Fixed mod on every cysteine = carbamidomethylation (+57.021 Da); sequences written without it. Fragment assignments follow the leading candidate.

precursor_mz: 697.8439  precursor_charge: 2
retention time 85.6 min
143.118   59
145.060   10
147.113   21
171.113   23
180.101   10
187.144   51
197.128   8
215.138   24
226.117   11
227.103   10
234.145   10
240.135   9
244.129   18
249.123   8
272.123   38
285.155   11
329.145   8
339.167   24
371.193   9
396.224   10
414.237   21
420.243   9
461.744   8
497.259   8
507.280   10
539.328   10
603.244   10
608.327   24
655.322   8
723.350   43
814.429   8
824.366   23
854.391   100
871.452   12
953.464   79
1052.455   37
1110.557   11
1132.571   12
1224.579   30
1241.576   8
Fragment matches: a2 (143.118); y1 (147.113); b2 (171.113); y2 (234.145); int DGV (272.123); int DGVV (371.193); y4 (420.243); y5 (507.280); y6 (608.327); y7 (723.350); y8 (854.391); y9 (953.464); y12 (1224.579)
Peptide: GLDGVVMDTSSVSK [confident]
Elemental formula: C57H99N15O23S; Cleavages seen: 9 of 13; Protein's organism: Bdellovibrio bacteriovorus; Observed mass: 1393.673 Da; Residues the ladder does not order: G1-L2, D3-V5, S11-V12

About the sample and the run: Sample conditions: organism: Bdellovibrio bacteriovorus; material: cells; extract: whole cell extract; method: Q Exactive, HCD, 120 min gradient. Proteolysis: trypsin. Acquired with HCD fragmentation.